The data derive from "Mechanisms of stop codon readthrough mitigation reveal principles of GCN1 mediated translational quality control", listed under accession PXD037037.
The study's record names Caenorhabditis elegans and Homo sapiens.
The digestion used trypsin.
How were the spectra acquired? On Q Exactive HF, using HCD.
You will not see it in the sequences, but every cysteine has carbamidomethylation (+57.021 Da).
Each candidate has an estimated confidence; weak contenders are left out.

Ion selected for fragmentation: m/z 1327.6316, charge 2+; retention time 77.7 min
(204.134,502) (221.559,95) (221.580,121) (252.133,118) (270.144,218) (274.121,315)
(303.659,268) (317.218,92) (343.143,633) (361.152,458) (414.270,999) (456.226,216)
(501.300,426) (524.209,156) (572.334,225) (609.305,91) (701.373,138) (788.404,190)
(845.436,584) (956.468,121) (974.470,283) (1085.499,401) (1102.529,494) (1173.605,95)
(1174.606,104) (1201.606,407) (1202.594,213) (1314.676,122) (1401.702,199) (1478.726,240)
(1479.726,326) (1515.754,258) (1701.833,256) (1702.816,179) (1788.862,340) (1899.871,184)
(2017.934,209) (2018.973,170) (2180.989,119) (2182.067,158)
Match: ICSIYTQSGENSLVQEGSEASPIGK 99%
Molecular formula: C111H180N30O43S; Monoisotopic mass: 2653.2541 Da; Matched intensity: 76%; Cleavages seen: 20 of 24; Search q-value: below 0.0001; Source protein: Ribosomal biogenesis protein LAS1L (LAS1L, Q9Y4W2); Residues the ladder does not order: I1-C2, T6-Q7, G9-E10, G24-K25
Annotated peaks: [(204.134, "y_2"), (274.121, "b_2"), (317.218, "y_3"), (343.143, "b_3-H2O"), (361.152, "b_3"), (414.270, "y_4"), (456.226, "b_4-H2O"), (501.300, "y_5"), (572.334, "y_6"), (701.373, "y_7"), (788.404, "y_8"), (845.436, "y_9"), (956.468, "y_10-H2O"), (974.470, "y_10"), (1085.499, "y_11-NH3"), (1102.529, "y_11"), (1201.606, "y_12"), (1314.676, "y_13"), (1401.702, "y_14"), (1515.754, "y_15"), (1701.833, "y_17"), (1788.862, "y_18"), (1899.871, "y_19-NH3"), (2017.934, "y_20"), (2180.989, "y_21")]